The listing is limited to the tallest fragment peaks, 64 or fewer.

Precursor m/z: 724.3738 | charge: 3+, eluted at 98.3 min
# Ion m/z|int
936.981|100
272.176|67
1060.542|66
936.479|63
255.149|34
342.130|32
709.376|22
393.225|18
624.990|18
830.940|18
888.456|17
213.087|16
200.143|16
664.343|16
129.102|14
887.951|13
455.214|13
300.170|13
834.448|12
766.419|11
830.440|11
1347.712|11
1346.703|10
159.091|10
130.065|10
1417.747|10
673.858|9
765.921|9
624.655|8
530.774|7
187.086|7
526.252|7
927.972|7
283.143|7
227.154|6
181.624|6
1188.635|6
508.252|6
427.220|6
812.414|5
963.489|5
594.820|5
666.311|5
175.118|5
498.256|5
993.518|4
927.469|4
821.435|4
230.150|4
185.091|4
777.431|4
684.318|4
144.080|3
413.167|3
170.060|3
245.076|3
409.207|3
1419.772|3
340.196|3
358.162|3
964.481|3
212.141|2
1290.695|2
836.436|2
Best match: WLPDEIAGTKPEGIGVDFAR
Estimated probability: 0.99
Also possible: none
PTMs: none; Chemical formula: C99H151N25O30; Calculated monoisotopic mass: 2170.1059 Da; Order not fixed by the main ion series: W1-L2, G8-T9, G15-V16, F18-A19
Assigned peaks:
mz,ion
159.091,imm(W)
175.118,y_1+
185.091,internal-PD-CO
212.141,internal-TK-H2O
213.087,internal-PD
230.150,internal-TK
245.076,internal-DE
272.176,a_2+
300.170,b_2+
342.130,internal-PDE
358.162,internal-DEI
393.225,y_3+
455.214,internal-LPDE
508.252,y_4+
526.252,internal-PDEIA
530.774,y_10++
594.820,y_11++
624.655,y_18+++
624.990,y_18+++ isotope
664.343,y_6+
673.858,y_13++
709.376,y_14++
765.921,y_15++
766.419,y_15++ isotope
777.431,y_7+
821.435,y_16-H2O++
830.440,y_16++
830.940,y_16++ isotope
834.448,y_8+
887.951,y_17++
888.456,y_17++ isotope
927.469,y_18-H2O++
927.972,y_18-NH3++
936.479,y_18++
936.981,y_18++ isotope
963.489,y_9+
1060.542,y_10+
1188.635,y_11+
1346.703,y_13+
1347.712,y_13+ isotope
1417.747,y_14+

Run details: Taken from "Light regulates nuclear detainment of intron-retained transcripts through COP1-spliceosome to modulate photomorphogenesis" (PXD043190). The analysed material came from Arabidopsis thaliana. Sample conditions: genotype: DCS2 overexpression (YFP tag); treatment: immunoprecipitation bait DCS2 (YFP tag). enzyme=trypsin. Precursors were fragmented using HCD; instrument: Orbitrap Fusion.